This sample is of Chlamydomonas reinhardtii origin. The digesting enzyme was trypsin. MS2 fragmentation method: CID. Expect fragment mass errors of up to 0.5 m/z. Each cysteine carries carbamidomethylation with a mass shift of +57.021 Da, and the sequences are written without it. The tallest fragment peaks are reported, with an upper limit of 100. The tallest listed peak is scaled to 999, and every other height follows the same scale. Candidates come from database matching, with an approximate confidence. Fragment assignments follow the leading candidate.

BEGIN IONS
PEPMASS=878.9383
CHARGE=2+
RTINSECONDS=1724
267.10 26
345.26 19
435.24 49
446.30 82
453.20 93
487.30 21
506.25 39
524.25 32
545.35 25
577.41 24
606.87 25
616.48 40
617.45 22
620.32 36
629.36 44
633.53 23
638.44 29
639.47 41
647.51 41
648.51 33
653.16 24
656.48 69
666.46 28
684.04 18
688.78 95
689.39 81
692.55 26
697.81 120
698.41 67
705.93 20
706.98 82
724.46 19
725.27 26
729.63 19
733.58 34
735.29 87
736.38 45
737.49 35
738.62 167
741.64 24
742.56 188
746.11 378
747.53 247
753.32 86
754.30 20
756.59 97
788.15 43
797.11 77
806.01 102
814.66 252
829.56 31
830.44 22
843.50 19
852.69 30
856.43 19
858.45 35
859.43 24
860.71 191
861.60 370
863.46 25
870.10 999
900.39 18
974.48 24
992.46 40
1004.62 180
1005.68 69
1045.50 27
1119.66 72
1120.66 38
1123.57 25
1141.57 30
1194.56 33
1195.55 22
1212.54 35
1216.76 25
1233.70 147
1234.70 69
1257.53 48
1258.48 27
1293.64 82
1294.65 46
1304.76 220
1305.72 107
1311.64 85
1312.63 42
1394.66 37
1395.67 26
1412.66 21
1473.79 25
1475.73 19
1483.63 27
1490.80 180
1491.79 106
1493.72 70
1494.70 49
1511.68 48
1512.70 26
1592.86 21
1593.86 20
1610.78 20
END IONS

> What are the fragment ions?
345.26 y3 +VVK, 446.30 y4 +T, 545.35 y5 +V, 616.48 y6 +A, 747.53 y7 +M, 1004.62 y9 +KE, 1119.66 y10 +D, 1233.70 y11 +N, 1304.76 y12 +A, 1490.80 y13 +W, 746.11 y13++, 814.66 y14++ +H, 267.10 b2 +EH, 453.20 b3 +W, 524.25 b4 +A, 638.44 b5 +N, 753.32 b6 +D, 1141.57 b9 +KEM, 1212.54 b10 +A, 1311.64 b11 +V, 1412.66 b12 +T, 706.98 b12++, 1511.68 b13 +V, 756.59 b13++, 1610.78 b14 +V, 858.45 y8-H2O, 1216.76 y11-NH3, 1473.79 y13-NH3, 435.24 b3-H2O, 506.25 b4-H2O, 620.32 b5-H2O, 735.29 b6-H2O, 863.46 b7-H2O, 992.46 b8-H2O, 1123.57 b9-H2O, 1194.56 b10-H2O, 1293.64 b11-H2O, 1394.66 b12-H2O, 1493.72 b13-H2O, 1592.86 b14-H2O, 725.27 a6, 870.10 p-H2O++, 754.30 b6 isotope, 1005.68 y9 isotope, 1120.66 y10 isotope, 1234.70 y11 isotope, 1305.72 y12 isotope, 1312.63 b11 isotope, 1491.79 y13 isotope, 1512.70 b13 isotope

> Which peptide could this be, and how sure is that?
EHWANDKEMAVTVVK
Probability correct: 0.99